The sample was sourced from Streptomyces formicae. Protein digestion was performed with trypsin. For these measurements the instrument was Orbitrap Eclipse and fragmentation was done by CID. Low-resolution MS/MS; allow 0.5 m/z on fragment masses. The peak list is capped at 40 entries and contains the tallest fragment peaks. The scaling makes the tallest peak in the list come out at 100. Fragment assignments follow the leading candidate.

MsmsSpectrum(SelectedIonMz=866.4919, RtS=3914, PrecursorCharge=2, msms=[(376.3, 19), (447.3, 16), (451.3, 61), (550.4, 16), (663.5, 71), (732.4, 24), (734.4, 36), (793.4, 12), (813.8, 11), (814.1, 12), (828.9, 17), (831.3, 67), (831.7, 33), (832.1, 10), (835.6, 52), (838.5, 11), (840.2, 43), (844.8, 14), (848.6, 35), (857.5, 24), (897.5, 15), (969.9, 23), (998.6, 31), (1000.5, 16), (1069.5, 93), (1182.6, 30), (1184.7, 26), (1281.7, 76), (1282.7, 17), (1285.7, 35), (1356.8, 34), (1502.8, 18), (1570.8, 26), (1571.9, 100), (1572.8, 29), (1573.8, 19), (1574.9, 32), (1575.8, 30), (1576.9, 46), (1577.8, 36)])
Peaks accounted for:
b1 376.3
b2 447.3
y1 451.3
y2 550.4
y3 663.5
b5 734.4
y5 835.6
prec-H2O 2+ 857.5
b6 897.5
y6 998.6
b8 1069.5
b9 1182.6
y8 1184.7
b10 1281.7
b10 13C 1282.7
y9 1285.7
y10 1356.8
Proposed peptides:
* (tmtpro)-AATGEYGDLVK(tmtpro), probability 99%
Chemical formula: C65[13C]14H128N14[15N]4O24 | Calculated mass: 1730.9700 Da | Cleavages seen: 8 of 10 | Neutral mass: 1730.969 Da